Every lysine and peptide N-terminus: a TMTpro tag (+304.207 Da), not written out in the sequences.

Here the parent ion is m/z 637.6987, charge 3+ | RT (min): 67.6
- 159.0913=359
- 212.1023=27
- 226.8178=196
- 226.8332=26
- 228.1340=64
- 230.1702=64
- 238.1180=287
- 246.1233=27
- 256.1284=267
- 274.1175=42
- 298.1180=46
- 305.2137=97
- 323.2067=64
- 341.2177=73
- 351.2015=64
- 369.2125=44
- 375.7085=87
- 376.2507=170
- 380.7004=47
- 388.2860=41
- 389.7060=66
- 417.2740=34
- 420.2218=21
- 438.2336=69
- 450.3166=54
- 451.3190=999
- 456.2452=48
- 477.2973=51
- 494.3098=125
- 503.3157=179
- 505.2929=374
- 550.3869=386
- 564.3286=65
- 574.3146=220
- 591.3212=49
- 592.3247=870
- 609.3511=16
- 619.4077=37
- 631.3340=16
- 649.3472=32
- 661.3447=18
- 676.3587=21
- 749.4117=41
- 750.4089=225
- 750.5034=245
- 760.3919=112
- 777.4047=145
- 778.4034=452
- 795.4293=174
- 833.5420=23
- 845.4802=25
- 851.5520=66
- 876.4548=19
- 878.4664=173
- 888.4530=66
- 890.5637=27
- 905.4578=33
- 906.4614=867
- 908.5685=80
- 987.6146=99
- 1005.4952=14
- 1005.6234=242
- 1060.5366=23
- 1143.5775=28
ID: AESWQPGTLSVK (0.99)
PTMs: only the fixed ones
Molecular formula: C74[13C]14H141N17[15N]4O25
Calculated monoisotopic mass: 1910.0759 Da
Matched intensity: 82%
Bonds covered: 10 of 11
Protein: N-acetyltransferase domain-containing protein (Bd0206, Q6MR88)
Position in protein: 136-147
Neutral mass: 1910.074 Da
Order not shown by the fragments: L9-S10
Matched peaks:
451.3190	y(1)
550.3869	y(2)
750.5034	y(4)
851.5520	y(5)
908.5685	y(6)
1005.6234	y(7)
503.3157	y(7)^2+
376.2507	b(1)
505.2929	b(2)
592.3247	b(3)
778.4034	b(4)
906.4614	b(5)
1060.5366	b(7)
619.4077	y(3)-18
833.5420	y(5)-18
417.2740	y(5)-18^2+
890.5637	y(6)-18
987.6146	y(7)-18
494.3098	y(7)-18^2+
574.3146	b(3)-18
760.3919	b(4)-18
888.4530	b(5)-18
1143.5775	b(8)-18
477.2973	a(2)
564.3286	a(3)
750.4089	a(4)
878.4664	a(5)
238.1180	PGT-18 internal
246.1233	SW-28 internal
256.1284	PGT internal
274.1175	SW internal
369.2125	PGTL internal
456.2452	PGTLS internal
159.0913	imm. W
305.2137	intact tag

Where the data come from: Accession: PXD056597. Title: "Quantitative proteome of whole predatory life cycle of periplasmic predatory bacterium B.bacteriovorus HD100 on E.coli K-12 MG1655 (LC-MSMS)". The sample analysed here came from Bdellovibrio bacteriovorus HD100. The sample: strain: HD100 and K-12 MG1655; material: cell pellet; genotype: wild type; medium: Ca/HEPES buffer. Protease used: trypsin. Data were collected on Orbitrap Fusion Lumos.